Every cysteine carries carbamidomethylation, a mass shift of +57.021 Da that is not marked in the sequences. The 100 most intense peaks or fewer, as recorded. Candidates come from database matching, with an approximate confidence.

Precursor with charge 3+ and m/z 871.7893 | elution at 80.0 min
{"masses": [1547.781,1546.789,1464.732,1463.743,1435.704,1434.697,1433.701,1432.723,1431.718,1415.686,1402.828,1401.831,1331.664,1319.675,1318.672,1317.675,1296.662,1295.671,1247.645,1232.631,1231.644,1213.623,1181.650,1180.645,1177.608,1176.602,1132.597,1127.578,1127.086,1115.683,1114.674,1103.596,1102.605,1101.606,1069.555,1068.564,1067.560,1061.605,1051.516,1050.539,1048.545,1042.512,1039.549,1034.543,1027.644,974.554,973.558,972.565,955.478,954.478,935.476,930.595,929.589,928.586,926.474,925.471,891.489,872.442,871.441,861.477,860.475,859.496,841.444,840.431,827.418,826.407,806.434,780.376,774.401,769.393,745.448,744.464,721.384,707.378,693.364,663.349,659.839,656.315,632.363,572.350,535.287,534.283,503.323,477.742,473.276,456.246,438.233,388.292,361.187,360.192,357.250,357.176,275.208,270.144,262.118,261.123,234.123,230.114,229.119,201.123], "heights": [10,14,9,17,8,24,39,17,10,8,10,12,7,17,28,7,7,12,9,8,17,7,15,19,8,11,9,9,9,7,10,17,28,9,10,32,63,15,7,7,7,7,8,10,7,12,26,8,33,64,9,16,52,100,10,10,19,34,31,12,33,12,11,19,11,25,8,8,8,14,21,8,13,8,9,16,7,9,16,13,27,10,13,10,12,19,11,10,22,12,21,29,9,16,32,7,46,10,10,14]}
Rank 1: NFVASHIANILN[Deamidated]SEELDIQ[Deamidated]DLKK
Posterior probability: 0.99
PTMs: deamidation on N12 and deamidation on Q19; Elemental formula: C115H185N29O40; Monoisotopic mass: 2612.3334 Da; Precursor mass error: +4.9 ppm; Bonds covered: 18 of 22; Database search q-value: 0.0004; Protein's organism: Homo sapiens
Annotation: 201.123 (LN[Deamidated]-CO internal), 229.119 (LN[Deamidated] internal), 234.123 (a2), 262.118 (b2), 275.208 (y2), 361.187 (b3), 388.292 (y3), 456.246 (NILN[Deamidated] internal), 477.742 (b9^2), 503.323 (y4), 534.283 (b10^2), 632.363 (y5), 656.315 (b6), 659.839 (y11^2), 745.448 (y6), 769.393 (b7), 840.431 (b8), 860.475 (y7), 861.477 (y7 iso1), 954.478 (b9), 955.478 (b9 iso1), 973.558 (y8), 974.554 (y8 iso1), 1039.549 (y18-NH3^2), 1050.539 (b10-NH3), 1067.560 (b10), 1068.564 (b10 iso1), 1102.605 (y9), 1127.086 (y20^2), 1176.602 (y21^2), 1180.645 (b11), 1181.650 (b11 iso1), 1213.623 (y10-H2O), 1231.644 (y10), 1295.671 (b12), 1318.672 (y11), 1319.675 (y11 iso1), 1415.686 (y12-H2O), 1433.701 (y12), 1434.697 (y12 iso1), 1435.704 (y12 iso2), 1546.789 (y13), 1547.781 (y13 iso1)

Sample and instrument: The sample comes from Homo sapiens. Proteolysis: trypsin. MS used: Q Exactive HF.